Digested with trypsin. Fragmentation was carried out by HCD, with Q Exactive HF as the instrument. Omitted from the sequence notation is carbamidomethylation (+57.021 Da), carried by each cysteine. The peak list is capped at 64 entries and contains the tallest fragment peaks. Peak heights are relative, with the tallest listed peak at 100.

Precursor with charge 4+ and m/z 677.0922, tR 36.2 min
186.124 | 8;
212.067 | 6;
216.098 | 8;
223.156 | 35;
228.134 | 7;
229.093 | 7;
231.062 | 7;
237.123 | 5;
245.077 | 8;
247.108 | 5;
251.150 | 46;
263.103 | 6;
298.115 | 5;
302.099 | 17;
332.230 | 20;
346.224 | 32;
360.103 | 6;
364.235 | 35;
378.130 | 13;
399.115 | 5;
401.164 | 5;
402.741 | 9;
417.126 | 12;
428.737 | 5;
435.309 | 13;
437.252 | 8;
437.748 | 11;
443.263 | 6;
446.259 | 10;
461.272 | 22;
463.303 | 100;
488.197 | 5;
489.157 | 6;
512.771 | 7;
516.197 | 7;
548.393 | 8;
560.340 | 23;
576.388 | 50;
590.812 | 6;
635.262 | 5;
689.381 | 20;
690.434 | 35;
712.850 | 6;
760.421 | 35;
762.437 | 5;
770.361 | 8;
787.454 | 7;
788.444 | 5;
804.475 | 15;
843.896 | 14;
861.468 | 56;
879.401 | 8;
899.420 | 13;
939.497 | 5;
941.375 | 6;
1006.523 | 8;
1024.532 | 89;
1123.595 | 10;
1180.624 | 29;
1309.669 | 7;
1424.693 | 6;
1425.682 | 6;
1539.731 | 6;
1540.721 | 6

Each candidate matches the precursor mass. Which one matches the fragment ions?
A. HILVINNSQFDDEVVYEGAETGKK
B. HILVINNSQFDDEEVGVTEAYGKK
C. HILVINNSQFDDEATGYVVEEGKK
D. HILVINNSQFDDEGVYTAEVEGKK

Answer: D, HILVINNSQFDDEGVYTAEVEGKK. b and y ions that find a matching peak: 17 for A, 17 for B, 20 for C and 25 for D.

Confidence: firm, 99%
Peak assignments:
* 186.124 = int GK
* 216.098 = int SQ
* 223.156 = a2+
* 228.134 = int IN
* 229.093 = int NN
* 231.062 = int DD
* 245.077 = int DE
* 251.150 = b2+
* 263.103 = int FD
* 302.099 = int DEG
* 332.230 = y3+
* 346.224 = b3-H2O+
* 360.103 = int DDE
* 364.235 = b3+
* 378.130 = int FDD
* 402.741 = b7++
* 417.126 = int DDEG
* 435.309 = a4+
* 437.252 = b8-H2O++
* 437.748 = b8-NH3++
* 443.263 = y4-H2O+
* 446.259 = b8++
* 461.272 = y4+
* 463.303 = b4+
* 512.771 = y9++
* 548.393 = a5+
* 560.340 = y5+
* 576.388 = b5+
* 590.812 = y11++
* 689.381 = y6+
* 690.434 = b6+
* 712.850 = y13++
* 760.421 = y7+
* 770.361 = y14++
* 787.454 = b7-NH3+
* 804.475 = b7+
* 843.896 = y15++
* 861.468 = y8+
* 899.420 = y16-NH3++
* 1006.523 = y9-H2O+
* 1024.532 = y9+
* 1123.595 = y10+
* 1180.624 = y11+
* 1309.669 = y12+
* 1424.693 = y13+
* 1539.731 = y14+
* 1540.721 = y14+ isotope